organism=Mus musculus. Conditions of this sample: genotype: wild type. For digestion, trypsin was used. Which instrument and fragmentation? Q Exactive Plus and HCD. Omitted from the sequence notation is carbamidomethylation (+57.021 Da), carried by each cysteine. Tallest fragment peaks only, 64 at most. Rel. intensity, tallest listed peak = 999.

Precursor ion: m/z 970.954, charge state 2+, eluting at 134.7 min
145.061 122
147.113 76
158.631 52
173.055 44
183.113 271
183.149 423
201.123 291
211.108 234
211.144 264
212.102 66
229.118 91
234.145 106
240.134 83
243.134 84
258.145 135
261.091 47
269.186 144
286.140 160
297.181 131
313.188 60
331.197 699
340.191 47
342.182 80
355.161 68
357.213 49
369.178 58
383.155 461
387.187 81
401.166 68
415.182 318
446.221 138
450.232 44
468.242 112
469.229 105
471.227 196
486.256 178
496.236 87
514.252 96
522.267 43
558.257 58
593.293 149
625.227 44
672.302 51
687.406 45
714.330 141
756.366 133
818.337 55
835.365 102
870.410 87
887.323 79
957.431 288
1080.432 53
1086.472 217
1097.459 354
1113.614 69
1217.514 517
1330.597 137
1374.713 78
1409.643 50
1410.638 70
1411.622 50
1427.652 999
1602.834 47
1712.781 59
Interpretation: EVN(deam)GLPIMESNYFDPSK [0.98]
Calculated monoisotopic mass: 1939.8873 Da | Share of listed intensity explained: 68% | Bond coverage: 12 of 16 | Residues the ladder does not order: E1-V2, N3-G4, S10-Y12
Assignments:
145.061 122 int N(deam)G-28
147.113 76 y1
158.631 52 unassigned
173.055 44 int N(deam)G
183.113 271 unassigned
183.149 423 int LP-28
201.123 291 a2
211.108 234 b2-18
211.144 264 int LP
212.102 66 unassigned
229.118 91 b2
234.145 106 y2
240.134 83 unassigned
243.134 84 unassigned
258.145 135 unassigned
261.091 47 int ME
269.186 144 unassigned
286.140 160 int N(deam)GL
297.181 131 unassigned
313.188 60 y3-18
331.197 699 y3
340.191 47 unassigned
342.182 80 int PIM
355.161 68 unassigned
357.213 49 unassigned
369.178 58 unassigned
383.155 461 b4-18
387.187 81 unassigned
401.166 68 b4
415.182 318 unassigned
446.221 138 y4
450.232 44 unassigned
468.242 112 unassigned
469.229 105 unassigned
471.227 196 int PIME
486.256 178 a5
496.236 87 b5-18
514.252 96 b5
522.267 43 unassigned
558.257 58 int PIMES
593.293 149 y5
625.227 44 unassigned
672.302 51 int PIMESN
687.406 45 unassigned
714.330 141 y12(2+)
756.366 133 unassigned
818.337 55 unassigned
835.365 102 unassigned
870.410 87 unassigned
887.323 79 unassigned
957.431 288 y8
1080.432 53 unassigned
1086.472 217 y9
1097.459 354 unassigned
1113.614 69 unassigned
1217.514 517 y10
1330.597 137 y11
1374.713 78 unassigned
1409.643 50 y12-18
1410.638 70 y12-18 isotope
1411.622 50 unassigned
1427.652 999 y12
1602.834 47 unassigned
1712.781 59 y15